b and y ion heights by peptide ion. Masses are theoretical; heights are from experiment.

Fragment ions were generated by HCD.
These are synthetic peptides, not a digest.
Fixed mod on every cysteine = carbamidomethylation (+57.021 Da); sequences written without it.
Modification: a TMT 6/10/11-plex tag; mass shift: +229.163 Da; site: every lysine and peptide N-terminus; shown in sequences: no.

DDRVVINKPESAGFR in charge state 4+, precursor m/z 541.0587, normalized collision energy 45
175.12=100 <y1> / 308.67=77 <b3++> / 322.19=7 <y2> / 345.20=99 <b1> / 358.20=14 <b4++> / 379.21=14 <y3> / 382.19=4 <y7++> / 407.73=16 <b5++>
450.25=11 <y4> / 460.22=58 <b2> / 464.28=10 <b6++> / 466.95=16 <b8+++> / 499.30=4 <b9+++> / 521.30=17 <b7++> / 537.28=59 <y5> / 542.32=21 <b10+++>
560.82=12 <y8++> / 568.00=9 <y13+++> / 571.33=24 <b11+++> / 595.01=8 <b12+++> / 606.35=19 <y14+++> / 614.02=7 <b13+++> / 616.33=5 <b3> / 617.84=22 <y9++>
663.04=6 <b14+++> / 666.32=18 <y6> / 674.38=18 <y10++> / 723.92=8 <y11++> / 763.37=75 <y7> / 773.45=11 <y12++> / 812.97=2 <b10++> / 814.46=6 <b5>
927.55=3 <b6> / 1041.59=8 <b7>

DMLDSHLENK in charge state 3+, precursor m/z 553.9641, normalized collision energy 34
345.20=10 <b1> / 376.28=19 <y1> / 435.26=11 <y5++> / 464.72=46 <b6++> / 476.24=11 <b2> / 478.77=18 <y6++> / 490.32=55 <y2> / 521.27=10 <b7++>
585.79=9 <b8++> / 589.32=10 <b3> / 619.36=100 <y3> / 642.81=2 <b9++> / 704.35=79 <b4> / 732.45=57 <y4> / 791.38=66 <b5> / 869.50=2 <y5>
928.44=5 <b6>

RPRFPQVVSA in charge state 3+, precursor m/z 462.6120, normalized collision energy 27
177.09=69 <y2> / 193.64=1 <b1++> / 276.16=4 <y3> / 320.22=2 <b3++> / 386.27=1 <b1> / 393.75=5 <b4++> / 442.28=1 <b5++> / 506.31=27 <b6++>
555.84=87 <b7++> / 600.34=2 <y6> / 605.37=100 <b8++> / 648.89=21 <b9++>

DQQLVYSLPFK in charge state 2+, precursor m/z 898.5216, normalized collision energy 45
345.20=70 <b1> / 376.28=51 <y1> / 473.26=47 <b2> / 523.34=13 <y2> / 601.31=100 <b3> / 620.40=61 <y3> / 714.40=62 <b4> / 733.48=7 <y4>
813.47=33 <b5> / 820.51=5 <y5> / 976.53=11 <b6> / 983.58=4 <y6> / 1063.56=7 <b7>

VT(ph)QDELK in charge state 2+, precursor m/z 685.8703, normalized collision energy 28
329.24=67 <b1> / 376.28=65 <y1> / 489.36=42 <y2> / 510.25=34 <b2> / 618.40=64 <y3> / 733.43=29 <y4> / 753.34=26 <b4> / 861.49=100 <y5>
882.38=13 <b5> / 995.46=8 <b6>

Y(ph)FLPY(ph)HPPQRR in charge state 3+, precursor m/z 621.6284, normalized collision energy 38
175.12=34 <y1> / 278.67=14 <y4++> / 327.20=100 <y5++> / 331.22=3 <y2> / 395.73=15 <y6++> / 459.28=2 <y3> / 473.20=10 <b1> / 556.33=18 <y4>
565.77=12 <y8++> / 605.75=7 <b6++> / 620.27=22 <b2> / 622.31=20 <y9++> / 653.38=28 <y5> / 733.35=47 <b3> / 790.44=1 <y6> / 830.41=3 <b4>
844.88=2 <b10++> / 1073.43=13 <b5> / 1130.53=5 <y8> / 1210.49=3 <b6>

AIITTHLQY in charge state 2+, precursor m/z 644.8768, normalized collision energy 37
182.08=3 <y1> / 301.21=16 <b1> / 310.14=2 <y2> / 414.29=32 <b2> / 433.77=18 <b6++> / 490.31=6 <b7++> / 527.38=30 <b3> / 554.34=3 <b8++>
628.42=43 <b4> / 729.47=100 <b5> / 866.53=10 <b6>

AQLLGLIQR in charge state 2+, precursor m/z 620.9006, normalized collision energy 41
175.12=55 <y1> / 301.21=27 <b1> / 303.18=10 <y2> / 416.26=6 <y3> / 429.27=44 <b2> / 529.35=4 <y4> / 542.35=45 <b3> / 586.37=18 <y5>
655.43=25 <b4> / 699.45=15 <y6> / 712.46=100 <b5> / 812.54=14 <y7> / 825.54=51 <b6> / 938.62=8 <b7> / 940.59=18 <y8>

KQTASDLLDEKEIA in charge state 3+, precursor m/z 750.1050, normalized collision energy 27
545.32=100 <b6++> / 601.86=40 <b7++> / 658.40=40 <b8++> / 715.92=60 <b9++> / 933.51=20 <y6> / 1046.59=40 <y7>

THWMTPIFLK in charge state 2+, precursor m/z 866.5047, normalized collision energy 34
331.22=33 <b1> / 376.28=66 <y1> / 468.28=52 <b2> / 489.36=30 <y2> / 548.79=5 <b7++> / 636.43=33 <y3> / 654.36=39 <b3> / 701.40=11 <y9++>
785.40=42 <b4> / 846.57=100 <y5> / 886.44=41 <b5> / 947.61=34 <y6> / 1078.65=41 <y7> / 1096.58=9 <b7> / 1243.65=9 <b8> / 1264.73=28 <y8>
1356.73=7 <b9> / 1401.79=11 <y9>

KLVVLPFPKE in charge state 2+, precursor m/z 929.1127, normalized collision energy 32
505.32=3 <y2> / 506.37=12 <b5++> / 554.90=2 <b6++> / 587.43=41 <b1> / 602.37=100 <y3> / 628.43=7 <b7++> / 700.51=25 <b2> / 749.44=7 <y4>
799.58=42 <b3> / 846.49=90 <y5> / 855.59=44 <b9++> / 898.65=54 <b4> / 959.58=25 <y6> / 1011.73=70 <b5> / 1058.64=17 <y7> / 1108.79=3 <b6>
1157.71=9 <y8> / 1255.85=27 <b7> / 1270.80=12 <y9>

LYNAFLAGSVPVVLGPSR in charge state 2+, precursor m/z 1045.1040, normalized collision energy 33
175.12=13 <y1> / 343.25=100 <b1> / 359.20=10 <y3> / 416.23=32 <y4> / 506.32=56 <b2> / 529.31=20 <y5> / 620.36=50 <b3> / 691.40=61 <b4>
727.45=1 <y7> / 824.50=53 <y8> / 838.47=59 <b5> / 923.57=15 <y9> / 951.55=44 <b6> / 1010.60=10 <y10> / 1022.59=36 <b7> / 1067.62=48 <y11>
1079.61=10 <b8> / 1138.66=52 <y12> / 1166.64=14 <b9> / 1251.74=29 <y13> / 1265.71=16 <b10> / 1398.81=22 <y14> / 1469.85=10 <y15> / 1560.90=2 <b13>
1583.89=12 <y16> / 1673.98=2 <b14> / 1746.95=9 <y17>

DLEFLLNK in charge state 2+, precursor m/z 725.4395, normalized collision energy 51
345.20=100 <b1> / 376.28=10 <y1> / 458.28=29 <b2> / 490.32=7 <y2> / 587.32=70 <b3> / 603.40=4 <y3> / 734.39=19 <b4> / 847.48=4 <b5>

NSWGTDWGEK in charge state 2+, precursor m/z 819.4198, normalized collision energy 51
344.21=100 <b1> / 376.28=24 <y1> / 431.25=43 <b2> / 505.32=5 <y2> / 562.34=11 <y3> / 617.32=7 <b3> / 674.35=6 <b4> / 748.42=5 <y4>
775.39=2 <b5> / 890.42=6 <b6>